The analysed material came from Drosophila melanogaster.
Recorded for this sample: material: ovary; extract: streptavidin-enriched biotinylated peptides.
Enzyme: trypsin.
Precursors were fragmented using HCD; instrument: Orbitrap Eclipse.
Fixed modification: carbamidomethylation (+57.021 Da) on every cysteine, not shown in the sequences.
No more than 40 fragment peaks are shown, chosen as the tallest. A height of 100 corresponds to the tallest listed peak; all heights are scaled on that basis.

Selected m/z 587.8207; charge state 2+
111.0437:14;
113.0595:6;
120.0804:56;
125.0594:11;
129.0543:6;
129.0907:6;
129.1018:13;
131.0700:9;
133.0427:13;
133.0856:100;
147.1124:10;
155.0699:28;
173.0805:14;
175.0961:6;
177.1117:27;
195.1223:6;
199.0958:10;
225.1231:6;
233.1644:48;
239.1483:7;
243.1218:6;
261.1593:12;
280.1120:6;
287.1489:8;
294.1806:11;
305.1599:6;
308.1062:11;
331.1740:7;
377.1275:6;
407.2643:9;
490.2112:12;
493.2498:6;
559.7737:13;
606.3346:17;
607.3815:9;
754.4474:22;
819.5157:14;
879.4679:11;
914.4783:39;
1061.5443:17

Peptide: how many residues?
A total of 9 residues.

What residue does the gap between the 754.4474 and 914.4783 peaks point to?
The two peaks differ by 160.0309; this matches cysteine (C) with carbamidomethylation, residue mass 160.0306.

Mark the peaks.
{"120.0804": "imm F", "129.1018": "y1-H2O", "133.0427": "imm C(cam)", "147.1124": "y1", "233.1644": "a2", "261.1593": "b2", "294.1806": "y2", "407.2643": "y3", "607.3815": "y5", "754.4474": "y6", "914.4783": "y7", "1061.5443": "y8"}

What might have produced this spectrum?
LFCFSIIFK, probability 99%

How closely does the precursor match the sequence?
Theoretical m/z 587.8201; mass error +1.0 ppm.